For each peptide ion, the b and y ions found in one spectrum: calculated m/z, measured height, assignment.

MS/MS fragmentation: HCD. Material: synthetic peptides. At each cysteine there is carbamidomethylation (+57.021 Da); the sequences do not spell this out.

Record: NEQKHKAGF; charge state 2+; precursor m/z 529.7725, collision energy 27
    166.086	999 y1
    223.108	77 y2
    244.093	86 b2
    294.145	48 y3
    372.151	53 b3
    383.204	96 b6^2
    408.230	61 y7^2
    418.722	163 b7^2
    422.240	101 y4
    447.233	223 b8^2
    472.751	66 y8^2
    500.246	43 b4
    559.299	175 y5
    687.394	128 y6
    765.400	67 b6
    815.452	86 y7
    893.459	55 b8

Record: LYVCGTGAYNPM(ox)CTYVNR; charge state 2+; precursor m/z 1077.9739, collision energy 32
    175.119	289 y1
    277.155	941 b2
    289.162	207 y2
    376.223	145 b3
    388.230	262 y3
    551.294	202 y4
    652.341	235 y5
    812.372	247 y6
    822.381	130 b8
    1056.460	999 y8
    1170.503	507 y9
    1333.566	330 y10
    1461.625	319 y12
    1619.694	185 y14
    1779.725	140 y15

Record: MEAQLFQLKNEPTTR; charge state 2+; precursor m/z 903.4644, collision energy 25
    175.119	300 y1
    261.090	300 b2
    460.186	344 b4
    474.267	919 y4
    573.270	333 b5
    603.310	161 y5
    717.353	730 y6
    720.339	317 b6
    737.904	155 y12^2
    773.423	999 y13^2
    845.448	802 y7
    958.532	538 y8
    961.481	165 b8
    1086.590	660 y9
    1203.619	467 b10
    1233.659	707 y10
    1332.662	453 b11
    1346.743	116 y11

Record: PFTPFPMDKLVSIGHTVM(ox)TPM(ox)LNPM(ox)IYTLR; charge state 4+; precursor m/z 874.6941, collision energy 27
    175.119	127 y1
    245.128	199 b2
    288.203	52 y2
    346.176	227 b3
    389.251	57 y3
    455.247	723 y7^2
    512.268	61 y8^2
    552.314	95 y4
    665.398	103 y5
    690.854	112 y11^2
    706.025	45 b19^3
    737.394	38 b13^2
    738.376	80 b20^3
    787.388	61 b21^3
    812.421	104 y21^3
    812.433	104 y6
    818.391	67 b7
    834.434	52 b15^2
    909.486	999 y7
    934.492	55 b17^2
    1008.010	153 b18^2
    1018.516	50 y26^3
    1023.529	208 y8
    1036.509	88 b27^3
    1058.534	199 b19^2
    1061.512	52 b9
    1084.549	87 y28^3
    1107.060	57 b20^2
    1136.613	67 y9
    1180.578	102 b21^2
    1237.120	125 b22^2
    1294.141	101 b23^2
    1380.701	62 y11
    1473.781	46 b13

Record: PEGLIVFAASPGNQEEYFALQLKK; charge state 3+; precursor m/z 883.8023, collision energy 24
    147.113	149 y1
    227.103	359 b2
    284.124	264 b3
    397.208	723 b4
    510.292	657 b5
    609.361	502 b6
    756.429	288 b7
    832.936	999 y14^2
    876.452	507 y15^2
    898.503	284 b9
    911.970	405 y16^2
    947.489	432 y17^2
    985.535	227 b10
    1021.023	690 y18^2
    1070.557	582 y19^2
    1127.099	292 y20^2
    1139.609	177 b12
    1139.646	177 y9
    1212.152	315 y22^2

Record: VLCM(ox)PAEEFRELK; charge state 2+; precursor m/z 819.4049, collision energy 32
    147.113	46 y1
    213.160	108 b2
    260.197	49 y2
    373.190	301 b3
    389.239	10 y3
    520.226	46 b4
    545.341	21 y4
    559.796	122 y9^2
    617.279	11 b5
    633.313	73 y10^2
    689.810	14 b11^2
    692.409	95 y5
    713.329	175 y11^2
    769.871	65 y12^2
    821.452	101 y6
    950.494	93 y7
    1021.531	65 y8
    1118.584	999 y9
    1265.620	98 y10
    1378.613	9 b11
    1425.650	50 y11
    1538.734	8 y12

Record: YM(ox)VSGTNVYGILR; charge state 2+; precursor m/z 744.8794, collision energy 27
    175.119	59 y1
    288.203	103 y2
    311.106	999 b2
    401.287	19 y3
    410.174	273 b3
    458.309	143 y4
    468.269	2 y8^2
    497.206	88 b4
    540.296	9 y10^2
    554.228	15 b5
    589.830	23 y11^2
    621.372	214 y5
    655.276	12 b6
    663.348	52 y12^2
    720.440	60 y6
    769.319	14 b7
    834.483	111 y7
    868.387	28 b8
    935.531	81 y8
    992.552	309 y9
    1031.450	7 b9
    1079.584	653 y10
    1088.472	2 b10
    1178.653	719 y11
    1201.556	7 b11
    1314.640	2 b12
    1325.688	7 y12

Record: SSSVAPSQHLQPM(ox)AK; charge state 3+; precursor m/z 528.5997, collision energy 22
    175.071	156 b2
    262.103	37 b3
    361.172	45 b4
    432.209	40 b5
    462.238	29 y4
    497.751	15 b10^2
    528.269	318 y9^2
    529.262	999 b6
    576.795	657 y10^2
    612.314	665 y11^2
    661.848	219 y12^2
    705.364	475 y13^2
    748.880	31 y14^2

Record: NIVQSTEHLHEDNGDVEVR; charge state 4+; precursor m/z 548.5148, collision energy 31
    175.119	147 y1
    228.134	729 b2
    251.653	44 y4^2
    274.187	505 y2
    327.203	62 b3
    394.698	32 y7^2
    403.230	461 y3
    455.261	9 b4
    502.298	498 y4
    550.589	13 y14^3
    579.599	61 y15^3
    585.263	137 y10^2
    622.286	97 y16^3
    641.805	57 y11^2
    655.308	167 y17^3
    710.334	175 y12^2
    772.384	25 b7
    774.856	145 y13^2
    788.390	226 y7
    825.379	176 y14^2
    845.377	47 b15^2
    868.895	999 y15^2
    903.417	147 y8
    932.925	113 y16^2
    1032.459	155 y9
    1169.518	176 y10
    1282.602	55 y11

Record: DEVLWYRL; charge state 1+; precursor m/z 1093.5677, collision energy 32
    245.077	376 b2
    288.203	109 y2
    344.145	999 b3
    451.266	104 y3
    457.229	543 b4
    637.346	126 y4
    643.309	201 b5
    750.430	43 y5
    806.372	40 b6
    849.498	398 y6
    962.473	137 b7
    978.541	945 y7

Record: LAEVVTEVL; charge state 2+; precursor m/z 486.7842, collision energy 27
    132.102	576 y1
    185.128	999 b2
    231.170	96 y2
    413.239	82 b4
    512.308	74 b5
    742.398	77 b7
    841.467	76 b8

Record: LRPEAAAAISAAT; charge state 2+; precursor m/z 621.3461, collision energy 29
    120.066	114 y1
    191.103	289 y2
    262.140	26 y3
    270.192	69 b2
    319.685	20 b6^2
    349.172	78 y4
    355.203	240 b7^2
    390.722	848 b8^2
    447.264	450 b9^2
    462.256	28 y5
    490.780	446 b10^2
    496.288	21 b4
    526.298	75 b11^2
    561.817	104 b12^2
    564.804	8 y12^2
    567.325	33 b5
    638.362	113 b6
    709.399	376 b7
    780.436	999 b8
    893.520	464 b9
    972.500	8 y11
    980.552	217 b10
    1051.589	334 b11
    1122.627	43 b12

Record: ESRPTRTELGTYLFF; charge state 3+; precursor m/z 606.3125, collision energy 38
    166.086	701 y1
    313.155	259 y2
    364.196	15 b6^2
    373.183	83 b3
    470.236	9 b4
    479.241	66 b8^2
    535.783	13 b9^2
    564.294	56 b10^2
    571.283	12 b5
    614.818	414 b11^2
    674.351	184 y11^2
    696.349	999 b12^2
    752.891	534 b13^2
    826.426	91 b14^2
    1391.691	15 b12

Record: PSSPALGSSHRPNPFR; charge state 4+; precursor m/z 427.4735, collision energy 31
    175.119	129 y1
    185.092	77 b2
    210.124	16 y3^2
    272.124	96 b3
    308.503	21 y7^3
    322.187	7 y2
    337.514	29 y8^3
    366.525	39 y9^3
    369.177	35 b4
    385.532	50 y10^3
    393.722	35 y6^2
    419.240	31 y3
    423.227	32 y11^3
    440.214	309 b5
    446.906	7 y12^3
    462.252	141 y7^2
    479.257	112 y13^3
    505.768	181 y8^2
    533.283	14 y4
    549.284	219 y9^2
    553.298	12 b6
    577.794	999 y10^2
    610.320	18 b7
    630.336	103 y5
    634.336	259 y11^2
    669.855	157 y12^2
    718.381	88 y13^2